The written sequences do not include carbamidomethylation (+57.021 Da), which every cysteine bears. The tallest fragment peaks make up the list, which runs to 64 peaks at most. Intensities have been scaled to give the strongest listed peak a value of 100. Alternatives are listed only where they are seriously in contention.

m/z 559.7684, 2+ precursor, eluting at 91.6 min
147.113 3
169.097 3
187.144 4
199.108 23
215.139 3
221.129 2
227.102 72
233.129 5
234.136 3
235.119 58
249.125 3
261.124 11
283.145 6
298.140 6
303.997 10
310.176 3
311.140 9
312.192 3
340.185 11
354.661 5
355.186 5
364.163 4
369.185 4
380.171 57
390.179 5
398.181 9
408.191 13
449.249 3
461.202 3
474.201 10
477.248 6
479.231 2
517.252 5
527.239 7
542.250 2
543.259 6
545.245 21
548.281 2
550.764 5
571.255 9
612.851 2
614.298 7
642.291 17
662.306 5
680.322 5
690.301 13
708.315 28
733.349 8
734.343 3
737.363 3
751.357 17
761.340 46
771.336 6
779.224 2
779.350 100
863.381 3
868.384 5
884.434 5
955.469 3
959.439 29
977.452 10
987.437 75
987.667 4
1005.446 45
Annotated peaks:
ion	m/z
y1 +K	147.113
y5	642.291
y6 +H	779.350
y6^2+	390.179
b3 +ELP	340.185
b4 +H	477.248
a2	215.139
a3	312.192
a4	449.249
parent-18^2+	550.764
Assignment: ELPHM(ox)QYGK (prob. 0.70)

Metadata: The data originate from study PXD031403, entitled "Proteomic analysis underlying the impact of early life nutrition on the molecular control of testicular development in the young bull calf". Sample origin: Bos taurus. Sample conditions: material: testes parenchyma. Enzymatic digestion was performed using trypsin. These are HCD spectra acquired on Q Exactive.